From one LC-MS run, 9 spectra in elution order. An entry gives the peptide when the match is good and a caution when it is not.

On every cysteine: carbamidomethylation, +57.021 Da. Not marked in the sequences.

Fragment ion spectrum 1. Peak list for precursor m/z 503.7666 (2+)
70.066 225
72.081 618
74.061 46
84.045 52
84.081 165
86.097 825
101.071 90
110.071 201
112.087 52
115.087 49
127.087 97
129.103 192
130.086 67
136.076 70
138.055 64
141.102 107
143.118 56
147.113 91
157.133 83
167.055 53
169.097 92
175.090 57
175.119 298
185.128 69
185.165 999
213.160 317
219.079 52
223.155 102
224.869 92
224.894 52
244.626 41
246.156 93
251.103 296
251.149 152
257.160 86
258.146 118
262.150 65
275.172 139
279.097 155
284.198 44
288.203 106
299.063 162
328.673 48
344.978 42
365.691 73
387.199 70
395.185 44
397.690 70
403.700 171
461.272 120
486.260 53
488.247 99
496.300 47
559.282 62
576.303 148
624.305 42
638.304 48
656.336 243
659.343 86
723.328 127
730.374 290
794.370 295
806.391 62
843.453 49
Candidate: VLAM(ox)DSVQK
Confidence: 99%
Competing matches: n/a
Backbone bonds with an ion: 6 of 8
Fragment assignments: 185.165: a(2), 86.097: L/I immonium, 72.081: V immonium, 213.160: b(2), 794.370: y(7), 730.374: y(7)-64, 129.103: y(1)-18, 84.081: K-17 immonium, 576.303: y(5), 275.172: y(2), 723.328: y(6), 461.272: y(4), 258.146: y(2)-17, 147.113: y(1), 101.071: Q immonium, 257.160: y(2)-18, 157.133: internal LA-28, 365.691: y(7)-64^2+, 397.690: y(7)^2+, 185.128: internal LA, 130.086: y(1)-17, 84.045: Q-17 immonium, 219.079: internal AM(ox), 843.453: y(8)-64, 284.198: b(3)

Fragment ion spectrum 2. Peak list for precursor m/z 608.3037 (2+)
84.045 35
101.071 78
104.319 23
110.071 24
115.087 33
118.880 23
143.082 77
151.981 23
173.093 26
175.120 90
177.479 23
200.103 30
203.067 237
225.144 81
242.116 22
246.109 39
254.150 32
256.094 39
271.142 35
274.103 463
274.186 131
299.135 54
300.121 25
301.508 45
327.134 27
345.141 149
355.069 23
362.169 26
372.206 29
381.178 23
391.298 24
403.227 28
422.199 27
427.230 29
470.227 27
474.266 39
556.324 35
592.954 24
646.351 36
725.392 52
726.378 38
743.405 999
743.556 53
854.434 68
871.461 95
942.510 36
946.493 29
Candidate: SDAAQPTAAEVR
Confidence: 99%
Competing matches: n/a
Backbone bonds with an ion: 9 of 11
Fragment assignments: 743.405: y(7), 274.103: b(3), 203.067: b(2), 345.141: b(4), 274.186: y(2), 871.461: y(8), 175.120: y(1), 101.071: Q immonium, 143.082: internal AA, 854.434: y(8)-17, 725.392: y(7)-18, 256.094: b(3)-18, 246.109: a(3), 474.266: y(4), 726.378: y(7)-17, 942.510: y(9), 646.351: y(6), 84.045: E-18 immonium, 271.142: internal AAQ, 115.087: internal AA-28, 200.103: internal AQ, 427.230: y(8)-18^2+, 372.206: y(7)^2+, 403.227: y(3), 327.134: b(4)-18, 470.227: internal PTAAE, 173.093: internal TA

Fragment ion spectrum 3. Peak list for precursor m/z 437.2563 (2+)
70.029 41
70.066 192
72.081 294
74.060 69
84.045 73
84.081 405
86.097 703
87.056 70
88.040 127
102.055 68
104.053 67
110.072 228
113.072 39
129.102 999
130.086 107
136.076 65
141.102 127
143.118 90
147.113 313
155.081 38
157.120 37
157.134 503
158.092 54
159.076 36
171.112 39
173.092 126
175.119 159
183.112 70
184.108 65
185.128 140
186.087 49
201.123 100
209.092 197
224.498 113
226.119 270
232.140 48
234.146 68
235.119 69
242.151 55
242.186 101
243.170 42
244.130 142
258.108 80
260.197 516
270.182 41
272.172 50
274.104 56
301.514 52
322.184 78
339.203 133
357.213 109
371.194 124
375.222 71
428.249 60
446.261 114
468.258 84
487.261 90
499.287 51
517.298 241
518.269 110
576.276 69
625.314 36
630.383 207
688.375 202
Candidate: DKLAADLK
Confidence: 99%
Competing matches: n/a
Backbone bonds with an ion: 6 of 7
Fragment assignments: 129.102: y(1)-18, 86.097: L/I immonium, 260.197: y(2), 84.081: K-17 immonium, 147.113: y(1), 226.119: b(2)-18, 517.298: y(5), 630.383: y(6), 244.130: b(2), 339.203: b(3)-18, 88.040: a(1), 371.194: internal LAAD, 446.261: y(4), 357.213: b(3), 130.086: y(1)-17, 242.186: y(2)-18, 258.108: internal AAD, 375.222: y(3), 428.249: b(4), 499.287: b(5), 243.170: y(2)-17

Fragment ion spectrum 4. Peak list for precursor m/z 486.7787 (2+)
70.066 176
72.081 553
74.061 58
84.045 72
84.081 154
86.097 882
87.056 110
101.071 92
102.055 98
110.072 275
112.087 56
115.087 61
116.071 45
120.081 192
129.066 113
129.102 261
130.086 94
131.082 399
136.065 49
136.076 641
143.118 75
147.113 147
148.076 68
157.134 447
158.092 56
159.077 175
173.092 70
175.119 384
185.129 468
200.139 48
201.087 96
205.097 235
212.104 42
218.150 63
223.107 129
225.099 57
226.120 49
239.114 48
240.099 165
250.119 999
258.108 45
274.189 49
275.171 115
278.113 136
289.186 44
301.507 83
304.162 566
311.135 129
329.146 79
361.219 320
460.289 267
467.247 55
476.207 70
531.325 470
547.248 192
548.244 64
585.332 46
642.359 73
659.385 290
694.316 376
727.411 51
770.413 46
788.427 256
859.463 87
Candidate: LAEQAVSVR
Confidence: 99%
Competing matches: n/a
Backbone bonds with an ion: 8 of 8
Fragment assignments: 86.097: L/I immonium, 72.081: V immonium, 531.325: y(5), 185.129: b(2), 157.134: a(2), 175.119: y(1), 361.219: y(3), 659.385: y(6), 460.289: y(4), 788.427: y(7), 311.135: internal AEQ-18, 102.055: E immonium, 101.071: Q immonium, 859.463: y(8), 329.146: internal AEQ, 642.359: y(6)-17, 84.045: E-18 immonium, 158.092: y(1)-17, 112.087: R-17 immonium, 274.189: y(2), 770.413: y(7)-18

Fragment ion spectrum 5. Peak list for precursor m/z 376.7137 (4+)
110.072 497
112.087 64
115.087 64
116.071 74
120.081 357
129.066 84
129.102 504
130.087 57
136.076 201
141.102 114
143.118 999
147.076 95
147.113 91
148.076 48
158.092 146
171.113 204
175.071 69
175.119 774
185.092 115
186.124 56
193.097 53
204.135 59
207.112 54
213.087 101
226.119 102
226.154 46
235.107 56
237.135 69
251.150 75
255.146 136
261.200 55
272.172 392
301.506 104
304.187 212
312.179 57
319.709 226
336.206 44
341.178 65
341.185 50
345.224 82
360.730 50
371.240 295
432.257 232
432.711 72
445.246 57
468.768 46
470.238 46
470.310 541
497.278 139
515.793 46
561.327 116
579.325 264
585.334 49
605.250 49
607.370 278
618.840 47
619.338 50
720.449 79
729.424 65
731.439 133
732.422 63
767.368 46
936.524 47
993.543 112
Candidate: AVPDKGSELHVVPR
Confidence: 99%
Competing matches: n/a
Backbone bonds with an ion: 11 of 13
Fragment assignments: 143.118: a(2), 175.119: y(1), 470.310: y(4), 110.072: H immonium, 272.172: y(2), 371.240: y(3), 607.370: y(5), 304.187: y(5)^2+, 171.113: b(2), 158.092: y(1)-17, 497.278: y(9)^2+, 255.146: y(2)-17, 561.327: y(10)^2+, 185.092: internal PD-28, 993.543: y(9), 213.087: internal PD, 720.449: y(6), 251.150: internal LH, 237.135: internal HV, 112.087: R-17 immonium, 445.246: y(12)^3+, 186.124: y(3)^2+, 360.730: y(6)^2+, 619.338: y(11)^2+ iso1, 618.840: y(11)^2+, 936.524: y(8), 468.768: y(8)^2+, 336.206: internal HVV

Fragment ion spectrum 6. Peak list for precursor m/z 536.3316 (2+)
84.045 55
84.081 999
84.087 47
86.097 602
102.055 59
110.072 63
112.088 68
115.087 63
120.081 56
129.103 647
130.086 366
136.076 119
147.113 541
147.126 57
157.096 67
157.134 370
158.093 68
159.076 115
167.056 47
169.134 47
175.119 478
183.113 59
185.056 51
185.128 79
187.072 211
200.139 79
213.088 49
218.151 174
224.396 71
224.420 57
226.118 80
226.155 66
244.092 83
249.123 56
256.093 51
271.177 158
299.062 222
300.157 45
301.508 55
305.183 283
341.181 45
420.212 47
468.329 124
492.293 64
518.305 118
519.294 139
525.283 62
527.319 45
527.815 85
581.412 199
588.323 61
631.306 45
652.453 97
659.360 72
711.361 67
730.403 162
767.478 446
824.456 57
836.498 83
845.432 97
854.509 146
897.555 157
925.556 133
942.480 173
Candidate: RVVLLADSAK
Confidence: 99%
Competing matches: n/a
Backbone bonds with an ion: 6 of 9
Fragment assignments: 84.081: K-17 immonium, 129.103: y(1)-18, 86.097: L/I immonium, 147.113: y(1), 767.478: b(7), 130.086: y(1)-17, 305.183: y(3), 581.412: b(5), 218.151: y(2), 897.555: y(9)-18, 854.509: b(8), 925.556: b(9), 468.329: b(4), 652.453: b(6), 527.815: precursor-17^2+, 836.498: b(8)-18, 200.139: y(2)-18, 112.088: R-17 immonium, 420.212: y(4), 527.319: precursor-18^2+, 300.157: internal LAD

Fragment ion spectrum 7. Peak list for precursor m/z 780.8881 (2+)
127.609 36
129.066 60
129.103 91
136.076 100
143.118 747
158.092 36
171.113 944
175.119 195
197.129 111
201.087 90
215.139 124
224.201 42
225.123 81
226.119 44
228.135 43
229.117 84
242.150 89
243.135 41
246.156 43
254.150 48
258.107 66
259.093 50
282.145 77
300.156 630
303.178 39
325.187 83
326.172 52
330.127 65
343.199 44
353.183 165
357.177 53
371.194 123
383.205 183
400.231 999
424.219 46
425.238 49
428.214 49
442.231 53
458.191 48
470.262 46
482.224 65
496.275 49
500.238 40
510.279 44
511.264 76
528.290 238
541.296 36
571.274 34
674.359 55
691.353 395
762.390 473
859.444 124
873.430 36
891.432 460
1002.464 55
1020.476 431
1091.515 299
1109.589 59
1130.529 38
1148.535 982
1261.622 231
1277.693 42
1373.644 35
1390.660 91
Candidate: AVELGAQEAYEPGAR
Confidence: 70%
Competing matches: AVELGAEQAYEPGAR, probability 25%
Fragment assignments for the leading candidate: 400.231: y(4), 1148.535: y(11), 171.113: b(2), 143.118: a(2), 300.156: b(3), 1020.476: y(9), 1091.515: y(10), 1261.622: y(12), 175.119: y(1), 383.205: y(4)-17, 215.139: internal EL-28, 371.194: internal ELGA, 136.076: Y immonium, 1390.660: y(13), 201.087: internal EA, 242.150: internal LGA, 229.117: internal VE, 225.123: internal EL-18, 282.145: b(3)-18, 511.264: y(5)-18, 258.107: internal QE, 129.066: internal GA, 1002.464: y(9)-18, 470.262: b(5), 226.119: internal PGA, 246.156: y(2), 243.135: internal EL, 303.178: y(3), 1130.529: y(11)-18, 158.092: y(1)-17, 541.296: b(6), 1373.644: y(13)-17

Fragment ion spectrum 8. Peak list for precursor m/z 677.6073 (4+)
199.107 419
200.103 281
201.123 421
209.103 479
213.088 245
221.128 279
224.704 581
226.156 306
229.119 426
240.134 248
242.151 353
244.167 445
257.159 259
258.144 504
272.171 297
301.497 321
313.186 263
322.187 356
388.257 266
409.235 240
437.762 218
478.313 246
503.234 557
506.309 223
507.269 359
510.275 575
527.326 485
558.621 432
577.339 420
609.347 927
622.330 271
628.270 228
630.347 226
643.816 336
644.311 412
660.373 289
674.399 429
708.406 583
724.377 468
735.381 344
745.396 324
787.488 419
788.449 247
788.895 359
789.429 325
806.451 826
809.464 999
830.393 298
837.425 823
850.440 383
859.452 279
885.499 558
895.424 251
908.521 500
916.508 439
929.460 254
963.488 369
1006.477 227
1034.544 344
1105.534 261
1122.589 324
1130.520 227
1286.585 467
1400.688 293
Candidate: ALIAHATQIDPEGGWFRVPMEIQK
Confidence: 90%
Competing matches: n/a
Backbone bonds with an ion: 8 of 23
Fragment assignments: 806.451: b(8), 837.425: y(14)^2+, 258.144: y(2)-17, 724.377: y(12)^2+, 558.621: y(14)^3+, 577.339: b(6), 788.895: y(13)^2+, 322.187: internal IAH, 1034.544: b(10), 789.429: b(8)-17, 745.396: y(6), 660.373: b(7)-18, 622.330: b(12)-17^2+, 388.257: y(3), 257.159: y(2)-18, 788.449: b(8)-18, 478.313: a(5), 506.309: b(5)

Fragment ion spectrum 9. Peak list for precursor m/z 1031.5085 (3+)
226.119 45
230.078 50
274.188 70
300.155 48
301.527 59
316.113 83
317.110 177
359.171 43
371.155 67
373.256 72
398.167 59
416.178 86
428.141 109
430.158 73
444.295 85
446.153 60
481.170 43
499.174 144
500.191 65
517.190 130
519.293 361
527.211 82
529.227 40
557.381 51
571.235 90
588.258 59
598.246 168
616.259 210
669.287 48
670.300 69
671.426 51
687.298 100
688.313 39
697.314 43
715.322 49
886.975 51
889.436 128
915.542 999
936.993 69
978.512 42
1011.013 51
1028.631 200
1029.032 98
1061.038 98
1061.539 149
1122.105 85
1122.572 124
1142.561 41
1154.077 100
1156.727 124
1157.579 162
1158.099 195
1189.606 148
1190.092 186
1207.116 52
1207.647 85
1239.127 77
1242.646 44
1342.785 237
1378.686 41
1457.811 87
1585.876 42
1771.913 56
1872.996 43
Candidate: VSGGDEAVAWTM(ox)TGEQDGEKLPFNLAVVR
Confidence: 99%
Competing matches: n/a
Backbone bonds with an ion: 18 of 28
Fragment assignments: 915.542: y(8), 1342.785: y(12), 616.259: b(7), 1028.631: y(9), 317.110: internal SGGD, 598.246: b(7)-18, 1061.539: y(19)^2+ iso1, 1189.606: y(21)^2+, 1156.727: y(10), 1154.077: y(20)^2+, 1061.038: y(19)^2+, 1029.032: y(19)-64^2+, 1457.811: y(13), 416.178: b(5), 444.295: y(4), 316.113: internal DEA, 527.211: b(6)-18, 1239.127: y(22)^2+, 430.158: internal GEQD, 373.256: y(3), 274.188: y(2), 936.993: y(17)^2+, 398.167: b(5)-18, 1771.913: y(16), 671.426: y(6), 557.381: y(5), 230.078: internal GGD, 715.322: b(8), 300.155: internal EAV, 226.119: b(3)-18, 697.314: b(8)-18, 1872.996: y(17), 359.171: internal AWT, 1585.876: y(14)

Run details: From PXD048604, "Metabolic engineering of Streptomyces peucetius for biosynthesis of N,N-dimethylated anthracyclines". The origin of the sample is Streptomyces peucetius subsp. caesius. Cleaved with trypsin. Fragmentation: HCD; instrument: Q Exactive HF.